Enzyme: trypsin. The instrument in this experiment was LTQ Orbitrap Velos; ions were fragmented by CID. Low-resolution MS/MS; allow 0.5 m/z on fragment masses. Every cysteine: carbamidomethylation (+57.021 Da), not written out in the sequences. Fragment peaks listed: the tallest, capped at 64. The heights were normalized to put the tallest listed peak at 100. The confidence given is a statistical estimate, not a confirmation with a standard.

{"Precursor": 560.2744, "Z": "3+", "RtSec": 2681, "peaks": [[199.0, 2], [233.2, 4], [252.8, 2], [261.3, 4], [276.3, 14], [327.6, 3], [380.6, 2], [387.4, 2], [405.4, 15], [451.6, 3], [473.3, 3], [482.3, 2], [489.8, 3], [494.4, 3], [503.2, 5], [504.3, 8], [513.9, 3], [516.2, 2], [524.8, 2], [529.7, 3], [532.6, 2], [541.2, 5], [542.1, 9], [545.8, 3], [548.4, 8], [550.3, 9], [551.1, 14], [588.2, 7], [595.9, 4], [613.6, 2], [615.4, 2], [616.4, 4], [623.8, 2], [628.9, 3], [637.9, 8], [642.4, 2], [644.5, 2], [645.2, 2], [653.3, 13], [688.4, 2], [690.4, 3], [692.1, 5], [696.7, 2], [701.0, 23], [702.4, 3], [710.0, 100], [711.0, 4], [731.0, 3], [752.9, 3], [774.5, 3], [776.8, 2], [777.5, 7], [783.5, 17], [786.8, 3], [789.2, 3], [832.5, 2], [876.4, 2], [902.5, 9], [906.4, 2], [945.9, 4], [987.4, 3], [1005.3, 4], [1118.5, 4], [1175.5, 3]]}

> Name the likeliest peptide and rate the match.
LFLDHFESEGVETR
Estimated confidence: almost certain

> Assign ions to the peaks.
276.3 [y2] | 405.4 [y3] | 504.3 [y4] | 690.4 [y6] | 777.5 [y7] | 906.4 [y8] | 595.9 [y10 2+] | 653.3 [y11 2+] | 710.0 [y12 2+] | 783.5 [y13 2+] | 261.3 [b2] | 902.5 [b7] | 1118.5 [b9] | 1175.5 [b10] | 637.9 [b11 2+] | 702.4 [b12 2+] | 701.0 [y12-H2O 2+] | 551.1 [b9-H2O 2+] | 233.2 [a2]

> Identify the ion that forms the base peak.
The peak at m/z 710.0 is the ion y12 2+, which here means the last 12 residues (LDHFESEGVETR), charge 2+.